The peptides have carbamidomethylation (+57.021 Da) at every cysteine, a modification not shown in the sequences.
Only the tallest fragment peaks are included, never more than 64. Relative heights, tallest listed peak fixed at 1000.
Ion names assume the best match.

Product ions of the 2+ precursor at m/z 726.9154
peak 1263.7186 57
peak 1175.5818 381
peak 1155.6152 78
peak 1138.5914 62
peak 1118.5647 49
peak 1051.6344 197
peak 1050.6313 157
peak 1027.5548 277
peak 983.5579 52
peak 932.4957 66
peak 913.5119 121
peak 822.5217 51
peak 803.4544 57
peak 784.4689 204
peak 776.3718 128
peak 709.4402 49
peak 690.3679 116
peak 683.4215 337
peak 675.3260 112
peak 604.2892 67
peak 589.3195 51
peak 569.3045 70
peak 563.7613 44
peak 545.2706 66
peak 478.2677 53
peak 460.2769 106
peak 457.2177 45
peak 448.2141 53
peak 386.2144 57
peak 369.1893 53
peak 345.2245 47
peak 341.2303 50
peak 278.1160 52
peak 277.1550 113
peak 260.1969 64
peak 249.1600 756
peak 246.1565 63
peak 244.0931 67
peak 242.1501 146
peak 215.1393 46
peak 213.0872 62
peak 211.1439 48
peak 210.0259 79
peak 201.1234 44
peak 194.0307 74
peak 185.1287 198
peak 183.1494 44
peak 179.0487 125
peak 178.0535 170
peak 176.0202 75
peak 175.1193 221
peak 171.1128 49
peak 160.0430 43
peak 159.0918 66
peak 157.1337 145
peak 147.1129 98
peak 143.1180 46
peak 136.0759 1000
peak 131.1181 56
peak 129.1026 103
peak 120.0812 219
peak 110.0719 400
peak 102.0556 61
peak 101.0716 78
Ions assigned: y1 175.12 | y2 246.16 | y3 345.22 | y6 683.42 | y7 784.47 | y8 913.51 | y9 1027.55 | y10 1155.62 | b2 185.13 | y10-NH3 1138.59 | y10-H2O^2 569.30 | a2 157.13 | imm Q 101.07 | imm E 102.06
Possible identities:
1) LALQNETPLQVAR (confidence 99%)
PTMs: none | Precursor mass error: +4.6 ppm | Explained intensity: 24% | Bond coverage: 9 of 12 | Order taken from the database: L1-A2, P8-Q10

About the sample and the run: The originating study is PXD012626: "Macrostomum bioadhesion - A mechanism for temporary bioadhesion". The sample was obtained from Macrostomum lignano. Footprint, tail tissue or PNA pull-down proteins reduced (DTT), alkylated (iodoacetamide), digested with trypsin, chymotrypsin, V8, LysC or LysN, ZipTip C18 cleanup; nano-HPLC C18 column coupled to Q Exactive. The sample: strain: DV1; material: tail tissue; extract: deglycosylated. Digestion of the proteins employed trypsin. Mass spectrometer Q Exactive, fragmentation HCD.